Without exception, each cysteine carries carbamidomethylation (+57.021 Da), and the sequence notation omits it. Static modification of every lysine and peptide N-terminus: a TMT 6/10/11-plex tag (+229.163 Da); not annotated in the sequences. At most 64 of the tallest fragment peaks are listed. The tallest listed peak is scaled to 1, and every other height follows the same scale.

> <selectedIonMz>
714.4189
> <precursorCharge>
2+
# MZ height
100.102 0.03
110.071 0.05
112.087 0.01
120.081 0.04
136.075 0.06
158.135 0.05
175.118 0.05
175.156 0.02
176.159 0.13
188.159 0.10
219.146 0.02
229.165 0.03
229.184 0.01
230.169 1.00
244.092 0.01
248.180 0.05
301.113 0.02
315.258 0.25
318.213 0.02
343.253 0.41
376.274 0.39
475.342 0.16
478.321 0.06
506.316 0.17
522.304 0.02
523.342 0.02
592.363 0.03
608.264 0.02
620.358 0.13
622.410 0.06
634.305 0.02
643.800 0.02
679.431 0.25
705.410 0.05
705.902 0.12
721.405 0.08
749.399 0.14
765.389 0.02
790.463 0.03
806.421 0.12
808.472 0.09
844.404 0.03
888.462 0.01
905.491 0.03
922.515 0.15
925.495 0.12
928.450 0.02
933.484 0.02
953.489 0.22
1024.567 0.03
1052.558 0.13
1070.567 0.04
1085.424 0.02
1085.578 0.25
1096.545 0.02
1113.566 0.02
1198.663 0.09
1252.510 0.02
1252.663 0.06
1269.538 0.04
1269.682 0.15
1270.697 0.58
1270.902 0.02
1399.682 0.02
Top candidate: LYNEGFVK (prob. 0.99)
Formula: C62[13C]8H108N12[15N]2O17
Calculated mass: 1426.8226 Da
Explained intensity: 72%
Bond coverage: 7 of 7
Protein: Enoyl reductase (ER) domain-containing protein (NEMVEDRAFT_v1g86996, A7RMP3)
Protein's organism: Nematostella vectensis
Precursor neutral mass: 1426.823 Da
Peak annotations: imm F = 120.08, imm Y = 136.08, tag ion = 230.17, int NE = 244.09, int NEG = 301.11, a(1) = 315.26, b(1) = 343.25, y(1) = 376.27, y(2) = 475.34, a(2) = 478.32, b(2) = 506.32, a(3) = 592.36, b(3) = 620.36, y(3) = 622.41, y(4) = 679.43, p-18^2 = 705.41, p-17^2 = 705.90, a(4) = 721.41, b(4) = 749.40, y(5)-18 = 790.46, b(5) = 806.42, y(5) = 808.47, y(6)-17 = 905.49, y(6) = 922.52, a(6) = 925.50, b(6) = 953.49, a(7) = 1024.57, b(7) = 1052.56, y(7) = 1085.58

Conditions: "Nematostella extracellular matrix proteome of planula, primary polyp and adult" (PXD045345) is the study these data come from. Origin (species): Nematostella vectensis. Conditions of this sample: material: decellularized mesoglea (extracellular matrix). The digestion used trypsin. The instrument in this experiment was Q Exactive.